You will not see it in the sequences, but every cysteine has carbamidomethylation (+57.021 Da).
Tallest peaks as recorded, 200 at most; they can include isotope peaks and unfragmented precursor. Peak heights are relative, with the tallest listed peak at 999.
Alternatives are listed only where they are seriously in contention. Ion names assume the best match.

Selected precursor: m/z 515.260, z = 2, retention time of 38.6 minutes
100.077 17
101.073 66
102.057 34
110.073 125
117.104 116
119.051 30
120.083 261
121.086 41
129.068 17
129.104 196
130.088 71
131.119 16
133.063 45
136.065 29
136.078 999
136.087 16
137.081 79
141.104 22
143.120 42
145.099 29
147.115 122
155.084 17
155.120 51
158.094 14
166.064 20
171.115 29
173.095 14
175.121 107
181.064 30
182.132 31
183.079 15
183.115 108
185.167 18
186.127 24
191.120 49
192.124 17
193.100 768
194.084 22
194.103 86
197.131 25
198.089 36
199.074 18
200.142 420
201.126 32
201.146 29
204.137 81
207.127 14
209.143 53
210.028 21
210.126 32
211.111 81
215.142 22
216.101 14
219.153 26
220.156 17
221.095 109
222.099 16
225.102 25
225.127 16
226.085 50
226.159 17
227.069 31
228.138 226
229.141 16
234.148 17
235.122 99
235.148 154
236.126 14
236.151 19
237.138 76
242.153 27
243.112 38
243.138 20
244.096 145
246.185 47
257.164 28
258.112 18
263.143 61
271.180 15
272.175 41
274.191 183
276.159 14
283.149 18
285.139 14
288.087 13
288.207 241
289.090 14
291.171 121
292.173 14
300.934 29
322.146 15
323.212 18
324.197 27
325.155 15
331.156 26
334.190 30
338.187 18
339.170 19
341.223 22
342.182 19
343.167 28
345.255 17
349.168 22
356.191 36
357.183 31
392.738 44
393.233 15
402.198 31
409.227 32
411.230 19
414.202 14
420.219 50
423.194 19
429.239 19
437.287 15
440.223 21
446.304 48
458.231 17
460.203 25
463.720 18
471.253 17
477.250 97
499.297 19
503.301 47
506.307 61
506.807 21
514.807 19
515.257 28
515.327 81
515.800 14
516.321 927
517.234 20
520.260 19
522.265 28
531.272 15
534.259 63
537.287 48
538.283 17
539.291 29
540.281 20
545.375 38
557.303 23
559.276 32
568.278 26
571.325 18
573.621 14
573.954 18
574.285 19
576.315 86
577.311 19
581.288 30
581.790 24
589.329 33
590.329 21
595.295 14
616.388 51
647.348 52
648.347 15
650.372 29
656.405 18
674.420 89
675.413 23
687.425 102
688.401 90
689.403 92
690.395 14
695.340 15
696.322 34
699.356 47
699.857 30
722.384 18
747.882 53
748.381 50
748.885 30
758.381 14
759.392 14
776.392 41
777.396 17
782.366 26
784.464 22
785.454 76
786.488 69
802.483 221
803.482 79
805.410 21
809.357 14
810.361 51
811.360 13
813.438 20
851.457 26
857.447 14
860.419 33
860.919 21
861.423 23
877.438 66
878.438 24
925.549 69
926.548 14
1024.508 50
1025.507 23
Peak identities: 175.121 is y1 +R, 338.187 is y2 +Y, 409.227 is y3 +A, 537.287 is y4 +Q, 650.372 is y5 +L, 813.438 is y6 +Y, 158.094 is y1-NH3, 520.260 is y4-NH3, 199.074 is b2-H2O, 102.057 is a1, 515.257 is parent²⁺, 136.078 is imm. Y, 137.081 is imm. Y isotope
Peptide: ESYLQAYR, 0.90
Modified residues: none; Monoisotopic mass: 1028.4927 Da; Explained intensity: 13%; Backbone bonds with an ion: 6 of 7; From protein: Signal peptidase I (lepB, A0A1D2L5Z0); Location: 105-112; Observed mass: 1028.505 Da

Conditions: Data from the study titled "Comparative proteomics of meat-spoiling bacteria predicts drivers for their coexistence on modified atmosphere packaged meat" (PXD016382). Sample details: material: bacterial cells; medium: meat simulation medium; time: exponential growth phase. The proteins had been digested by trypsin. MS/MS on Q Exactive HF-X, fragmentation by HCD.